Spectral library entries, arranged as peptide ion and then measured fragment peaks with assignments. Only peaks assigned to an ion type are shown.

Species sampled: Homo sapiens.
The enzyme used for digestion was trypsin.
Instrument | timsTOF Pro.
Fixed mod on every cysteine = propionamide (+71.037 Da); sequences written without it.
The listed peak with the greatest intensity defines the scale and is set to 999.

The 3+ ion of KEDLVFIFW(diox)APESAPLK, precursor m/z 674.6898
[240.13, 40] [b2-H2O] [357.25, 67] [y3]
[366.15, 104] [internal FW(diox)] [406.73, 43] [y8++]
[437.18, 58] [internal FW(diox)A] [515.32, 110] [y5]
[585.33, 210] [b5] [589.30, 132] [y10++]
[605.81, 54] [b9++] [644.36, 56] [y6]
[704.40, 54] [a6] [732.39, 421] [b6]
[741.41, 999] [y7] [812.45, 448] [y8]
[845.48, 448] [b7] [992.55, 52] [b8]
[1013.49, 43] [y9-NH3] [1030.52, 219] [y9]
[1177.59, 97] [y10] [1210.61, 73] [b9]
[1281.64, 36] [b10]
ID confidence: highly likely, 90%

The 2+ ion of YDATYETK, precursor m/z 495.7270
[251.11, 263] [a2] [359.19, 292] [y3-H2O]
[377.21, 243] [y3] [540.27, 338] [y4]
[641.31, 377] [y5] [712.36, 878] [y6]
[809.36, 322] [y7-H2O] [827.38, 999] [y7]
ID confidence: almost certain, 99%

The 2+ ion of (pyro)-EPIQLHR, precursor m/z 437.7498
[268.65, 62] [y4-NH3++] [294.18, 106] [a3]
[295.15, 122] [y2-NH3] [312.18, 343] [y2]
[339.20, 52] [internal PIQ] [382.24, 46] [y6++]
[408.24, 131] [y3-NH3] [425.26, 710] [y3]
[450.24, 116] [b4] [535.31, 110] [y4-H2O]
[536.29, 753] [y4-NH3] [553.32, 999] [y4]
[563.31, 52] [b5] [649.38, 172] [y5-NH3]
[666.40, 570] [y5]
ID confidence: highly likely, 90%